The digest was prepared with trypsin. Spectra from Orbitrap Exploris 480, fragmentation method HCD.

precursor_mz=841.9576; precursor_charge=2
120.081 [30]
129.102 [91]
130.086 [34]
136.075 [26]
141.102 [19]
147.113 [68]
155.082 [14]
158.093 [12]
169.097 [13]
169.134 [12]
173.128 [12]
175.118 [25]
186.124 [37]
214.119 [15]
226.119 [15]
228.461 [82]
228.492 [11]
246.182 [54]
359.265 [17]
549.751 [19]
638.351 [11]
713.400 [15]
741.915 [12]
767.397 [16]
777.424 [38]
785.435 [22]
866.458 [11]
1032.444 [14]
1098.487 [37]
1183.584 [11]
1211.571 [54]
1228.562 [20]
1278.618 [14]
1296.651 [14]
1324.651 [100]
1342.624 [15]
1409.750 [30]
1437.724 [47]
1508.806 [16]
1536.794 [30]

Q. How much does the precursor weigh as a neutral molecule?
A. Subtract 1.00728 from the m/z and multiply the result by 2: 1681.901 Da.

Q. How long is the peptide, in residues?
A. 16 residues long.

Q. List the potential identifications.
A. [Acetyl]-ASGPGSQEREGLLIVK
Confidence: 0.99

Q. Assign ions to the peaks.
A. y1-H2O = 129.102 | y1-NH3 = 130.086 | y1 = 147.113 | GP internal = 155.082 | y2 = 246.182 | y3 = 359.265 | b11 2+ = 549.751 | y13 2+ = 713.400 | y14 2+ = 741.915 | y15 2+ = 785.435 | b11 = 1098.487 | b12 = 1211.571 | a13 = 1296.651 | b13 = 1324.651 | b14 = 1437.724 | a15 = 1508.806 | b15 = 1536.794

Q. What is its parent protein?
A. Zinc finger protein 263 (ZNF263, O14978), residues 2 to 17.

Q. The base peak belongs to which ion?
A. m/z 1324.651 is due to b13, that is, the first 13 residues (ASGPGSQEREGLL), charge 1+.